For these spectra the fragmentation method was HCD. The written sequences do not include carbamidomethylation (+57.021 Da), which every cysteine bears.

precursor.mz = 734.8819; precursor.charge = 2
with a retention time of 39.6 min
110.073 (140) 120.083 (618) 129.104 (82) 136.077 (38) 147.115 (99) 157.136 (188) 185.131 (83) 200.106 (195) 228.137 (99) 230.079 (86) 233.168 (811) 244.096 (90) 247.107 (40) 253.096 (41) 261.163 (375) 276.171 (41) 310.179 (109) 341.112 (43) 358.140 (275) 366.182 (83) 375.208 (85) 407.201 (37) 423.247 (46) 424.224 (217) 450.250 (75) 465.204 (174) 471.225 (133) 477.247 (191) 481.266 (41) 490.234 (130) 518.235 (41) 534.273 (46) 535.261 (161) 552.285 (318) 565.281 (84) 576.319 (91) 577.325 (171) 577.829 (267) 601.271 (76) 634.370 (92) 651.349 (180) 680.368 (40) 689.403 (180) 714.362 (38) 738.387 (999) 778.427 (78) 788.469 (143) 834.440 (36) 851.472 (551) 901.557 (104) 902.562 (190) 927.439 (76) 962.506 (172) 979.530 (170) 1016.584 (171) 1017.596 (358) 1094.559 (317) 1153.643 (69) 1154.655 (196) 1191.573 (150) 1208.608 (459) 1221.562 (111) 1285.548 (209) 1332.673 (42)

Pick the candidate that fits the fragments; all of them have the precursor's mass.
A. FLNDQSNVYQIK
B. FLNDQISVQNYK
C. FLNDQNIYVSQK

B; FLNDQISVQNYK.

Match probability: 99%
Fragment ions:
y1 147.12
y2 310.18
y3 424.22
y4 552.29
y5 651.35
y6 738.39
y7 851.47
y8 979.53
y9 1094.56
y10 1208.61
b2 261.16
b3 375.21
b4 490.23
y1-H2O 129.10
y3-NH3 407.20
y4-H2O 534.27
y4-NH3 535.26
y7-NH3 834.44
y8-NH3 962.51
y8-H2O++ 481.27
y10-NH3 1191.57
b5-NH3 601.27
b6-NH3 714.36
a2 233.17
int. LN 228.14
int. ND 230.08
int. DQ 244.10
int. NDQ 358.14
int. LNDQ 471.23
imm. F 120.08
imm. Y 136.08